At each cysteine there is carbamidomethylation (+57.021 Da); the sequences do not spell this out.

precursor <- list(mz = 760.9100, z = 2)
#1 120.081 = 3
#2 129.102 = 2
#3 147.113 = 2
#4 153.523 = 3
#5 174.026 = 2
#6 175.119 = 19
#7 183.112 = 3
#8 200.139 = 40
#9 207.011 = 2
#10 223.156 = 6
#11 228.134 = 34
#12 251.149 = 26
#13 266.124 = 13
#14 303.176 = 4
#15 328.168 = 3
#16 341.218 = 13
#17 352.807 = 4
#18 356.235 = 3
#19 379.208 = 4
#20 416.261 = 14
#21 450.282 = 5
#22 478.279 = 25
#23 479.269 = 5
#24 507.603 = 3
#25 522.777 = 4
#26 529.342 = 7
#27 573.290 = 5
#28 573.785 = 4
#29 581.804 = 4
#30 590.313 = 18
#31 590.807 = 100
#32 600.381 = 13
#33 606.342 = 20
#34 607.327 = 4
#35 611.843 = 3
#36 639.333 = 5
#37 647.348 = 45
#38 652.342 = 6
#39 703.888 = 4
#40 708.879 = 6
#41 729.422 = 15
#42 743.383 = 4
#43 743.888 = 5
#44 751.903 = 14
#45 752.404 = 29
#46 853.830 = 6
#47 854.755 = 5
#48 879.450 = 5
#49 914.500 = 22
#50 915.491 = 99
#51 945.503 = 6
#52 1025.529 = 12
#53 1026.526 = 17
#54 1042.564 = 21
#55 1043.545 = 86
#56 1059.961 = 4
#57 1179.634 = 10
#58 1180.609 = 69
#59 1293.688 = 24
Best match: NILHQGQ[Deamidated]EAILQR, 0.95; or NILHQ[Deamidated]GQEAILQR, 0.05
The peaks do not settle the modification site.
Precursor error: -3.4 ppm | Intensity explained: 81% | Bond coverage: 11 of 12 | Protein: m7GpppX diphosphatase (DCPS, Q96C86) | Species: Homo sapiens | Precursor neutral mass: 1519.805 Da | Order not shown by the fragments: G6-Q7
Labelled peaks for the leading candidate:
#1 120.081 = 3 [unassigned]
#2 129.102 = 2 [unassigned]
#3 147.113 = 2 [unassigned]
#4 153.523 = 3 [unassigned]
#5 174.026 = 2 [unassigned]
#6 175.119 = 19 [y1+]
#7 183.112 = 3 [unassigned]
#8 200.139 = 40 [a2+]
#9 207.011 = 2 [unassigned]
#10 223.156 = 6 [internal LH-CO]
#11 228.134 = 34 [b2+]
#12 251.149 = 26 [internal LH]
#13 266.124 = 13 [internal HQ]
#14 303.176 = 4 [y2+]
#15 328.168 = 3 [unassigned]
#16 341.218 = 13 [b3+]
#17 352.807 = 4 [unassigned]
#18 356.235 = 3 [unassigned]
#19 379.208 = 4 [internal LHQ]
#20 416.261 = 14 [y3+]
#21 450.282 = 5 [a4+]
#22 478.279 = 25 [b4+]
#23 479.269 = 5 [unassigned]
#24 507.603 = 3 [unassigned]
#25 522.777 = 4 [unassigned]
#26 529.342 = 7 [y4+]
#27 573.290 = 5 [unassigned]
#28 573.785 = 4 [unassigned]
#29 581.804 = 4 [y10-H2O++]
#30 590.313 = 18 [unassigned]
#31 590.807 = 100 [y10++]
#32 600.381 = 13 [y5+]
#33 606.342 = 20 [b5+]
#34 607.327 = 4 [unassigned]
#35 611.843 = 3 [unassigned]
#36 639.333 = 5 [unassigned]
#37 647.348 = 45 [y11++]
#38 652.342 = 6 [unassigned]
#39 703.888 = 4 [y12++]
#40 708.879 = 6 [unassigned]
#41 729.422 = 15 [y6+]
#42 743.383 = 4 [unassigned]
#43 743.888 = 5 [unassigned]
#44 751.903 = 14 [prec-H2O++]
#45 752.404 = 29 [prec-NH3++]
#46 853.830 = 6 [unassigned]
#47 854.755 = 5 [unassigned]
#48 879.450 = 5 [unassigned]
#49 914.500 = 22 [unassigned]
#50 915.491 = 99 [y8+]
#51 945.503 = 6 [unassigned]
#52 1025.529 = 12 [y9-H2O+]
#53 1026.526 = 17 [y9-NH3+]
#54 1042.564 = 21 [unassigned]
#55 1043.545 = 86 [y9+]
#56 1059.961 = 4 [unassigned]
#57 1179.634 = 10 [unassigned]
#58 1180.609 = 69 [y10+]
#59 1293.688 = 24 [y11+]

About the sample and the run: The specimen is from Homo sapiens. Sample details: run type: fraction series; strain: HEK293; material: cells; fraction: 17. The peptides come from proteins digested with trypsin. How were the ions fragmented? By HCD.